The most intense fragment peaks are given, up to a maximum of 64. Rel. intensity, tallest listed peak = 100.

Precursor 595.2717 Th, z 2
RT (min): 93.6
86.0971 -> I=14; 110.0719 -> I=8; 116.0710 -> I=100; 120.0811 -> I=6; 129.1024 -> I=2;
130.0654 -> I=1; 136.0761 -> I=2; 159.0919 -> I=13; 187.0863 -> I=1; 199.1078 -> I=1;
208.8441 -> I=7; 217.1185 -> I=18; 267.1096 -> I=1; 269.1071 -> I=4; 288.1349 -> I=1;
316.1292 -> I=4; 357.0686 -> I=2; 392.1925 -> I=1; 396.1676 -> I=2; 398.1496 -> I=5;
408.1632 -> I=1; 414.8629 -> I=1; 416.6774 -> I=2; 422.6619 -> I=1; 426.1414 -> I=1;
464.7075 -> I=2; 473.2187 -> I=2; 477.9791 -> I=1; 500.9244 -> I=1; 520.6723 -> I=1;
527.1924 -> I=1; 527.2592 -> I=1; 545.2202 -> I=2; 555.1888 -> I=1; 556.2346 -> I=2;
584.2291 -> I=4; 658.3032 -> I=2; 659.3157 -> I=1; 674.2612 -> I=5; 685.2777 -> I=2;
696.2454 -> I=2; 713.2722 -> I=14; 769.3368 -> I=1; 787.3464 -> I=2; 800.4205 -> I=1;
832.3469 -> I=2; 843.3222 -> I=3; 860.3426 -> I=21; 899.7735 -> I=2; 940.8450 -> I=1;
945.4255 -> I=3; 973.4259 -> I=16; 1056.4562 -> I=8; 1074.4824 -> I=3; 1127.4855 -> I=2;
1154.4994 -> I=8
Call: WEMHEFLTP
Chance of being right: 0.99
Calculated monoisotopic mass: 1188.5274 Da
Precursor error: +1.2 ppm
Intensity explained: 80%
Bonds covered: 6 of 8
From protein: InaD-like protein (PATJ, Q8NI35)
Position in protein: 851-859
Observed mass: 1188.529 Da
Peak identities: y1 (116.0710), y2 (217.1185), b2 (316.1292), b4 (584.2291), b5 (713.2722), b6 (860.3426), b7 (973.4259), b8 (1074.4824), y2-H2O (199.1078), b8-H2O (1056.4562), a2 (288.1349), a4 (556.2346), a5 (685.2777), a6 (832.3469), a7 (945.4255), int HE (267.1096), int MH (269.1071), int EMH (398.1496), int EMHE (527.1924), int HEFL (527.2592), int MHEF (545.2202), immonium L/I (86.0971), immonium H (110.0719), immonium F (120.0811), immonium W (159.0919)

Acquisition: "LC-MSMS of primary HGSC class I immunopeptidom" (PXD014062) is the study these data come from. Source species: Homo sapiens. Conditions of this sample: material: ovarian tumor tissue; clinical group: high-grade serous ovarian carcinoma; extract: MHC class I immunoprecipitated peptides (W6/32). Digestion enzyme: none used. The instrument used was Q Exactive HF.